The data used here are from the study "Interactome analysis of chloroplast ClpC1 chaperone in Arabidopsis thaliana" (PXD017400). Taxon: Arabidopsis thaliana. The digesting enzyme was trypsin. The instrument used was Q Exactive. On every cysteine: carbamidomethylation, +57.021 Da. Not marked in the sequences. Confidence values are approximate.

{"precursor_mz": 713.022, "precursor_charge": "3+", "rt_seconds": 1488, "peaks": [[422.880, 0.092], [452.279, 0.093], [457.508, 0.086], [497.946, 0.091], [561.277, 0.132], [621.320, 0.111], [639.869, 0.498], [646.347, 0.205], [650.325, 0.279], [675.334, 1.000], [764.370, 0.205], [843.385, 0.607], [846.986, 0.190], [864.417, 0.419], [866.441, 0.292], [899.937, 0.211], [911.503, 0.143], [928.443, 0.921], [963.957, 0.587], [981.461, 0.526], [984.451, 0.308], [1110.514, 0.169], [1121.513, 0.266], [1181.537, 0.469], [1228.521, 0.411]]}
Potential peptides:
1. LPAGLGGTFSN[Deamidated]EKTNTADQSK	80%
Neutral mass: 2136.044 Da
Labelled peaks: y18^2 (928.443) | y16^2 (843.385) | y19^2 (963.957) | y8 (864.417) | y17^2 (899.937) | y10^2 (561.277) | b5 (452.279)